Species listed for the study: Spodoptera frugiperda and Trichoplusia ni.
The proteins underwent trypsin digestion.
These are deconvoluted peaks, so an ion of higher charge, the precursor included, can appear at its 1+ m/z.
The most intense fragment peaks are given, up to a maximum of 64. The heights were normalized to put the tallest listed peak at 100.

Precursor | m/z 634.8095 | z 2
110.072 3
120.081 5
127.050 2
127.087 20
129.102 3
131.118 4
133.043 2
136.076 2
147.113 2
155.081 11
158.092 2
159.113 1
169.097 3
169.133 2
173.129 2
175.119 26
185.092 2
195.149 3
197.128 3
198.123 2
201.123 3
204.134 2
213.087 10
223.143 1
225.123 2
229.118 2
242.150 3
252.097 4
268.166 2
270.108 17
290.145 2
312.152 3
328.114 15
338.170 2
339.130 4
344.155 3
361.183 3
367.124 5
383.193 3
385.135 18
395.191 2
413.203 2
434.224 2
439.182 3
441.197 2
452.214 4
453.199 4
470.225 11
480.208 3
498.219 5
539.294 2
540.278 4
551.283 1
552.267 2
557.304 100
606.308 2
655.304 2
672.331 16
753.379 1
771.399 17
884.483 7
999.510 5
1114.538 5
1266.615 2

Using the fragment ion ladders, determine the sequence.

From precursor m/z 634.8095 and charge 2+, the neutral mass comes to 1267.604 Da.

y ladder as read from the C-terminus, with water plus a proton (19.018) as the base:
y1 175.119: +156.101 = R
y2 290.145: +115.026 = D
y3 361.183: +71.038 = A
y5 557.304: +196.121 = possibly P + V (order not shown)
y6 672.331: +115.027 = D
y7 771.399: +99.068 = V
y8 884.483: +113.084 = L/I
y9 999.510: +115.027 = D
y10 1114.538: +115.028 = D
Delta mass, final y ion to intact peptide (MH+): 154.07 = possibly G + P (order not shown)

b series read N-terminus first; origin at a proton (1.007):
b2 155.081: +154.074 = possibly G + P (order not shown)
b3 270.108: +115.027 = D
b4 385.135: +115.027 = D
b5 498.219: +113.084 = L/I

So far the sequence reads <gap 154.074>DDLVD<gap 196.121>ADR, with masses in place of the unread parts. Leu and Ile weigh the same, so both are written L.

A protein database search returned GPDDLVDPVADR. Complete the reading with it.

The gap of 154.074 is GP, calculated 154.074.
The gap of 196.121 is PV, calculated 196.121.
The whole peptide comes to 1267.604 Da, against 1267.604 measured.

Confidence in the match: 99%
Peak labels: 127.09 = a2, 155.08 = b2, 158.09 = y1-NH3, 169.13 = internal PV-CO, 175.12 = y1, 185.09 = internal PD-CO, 197.13 = internal PV, 201.12 = internal DL-CO, 213.09 = internal PD, 229.12 = internal DL, 252.10 = b3-H2O, 268.17 = internal PVA, 270.11 = b3, 290.15 = y2, 328.11 = internal PDD, 344.16 = y3-NH3, 361.18 = y3, 367.12 = b4-H2O, 383.19 = internal DPVA, 385.14 = b4, 441.20 = internal PDDL, 470.23 = a5, 480.21 = b5-H2O, 498.22 = b5, 539.29 = y5-H2O, 540.28 = y5-NH3, 557.30 = y5, 655.30 = y6-NH3, 672.33 = y6, 771.40 = y7, 884.48 = y8, 999.51 = y9, 1114.54 = y10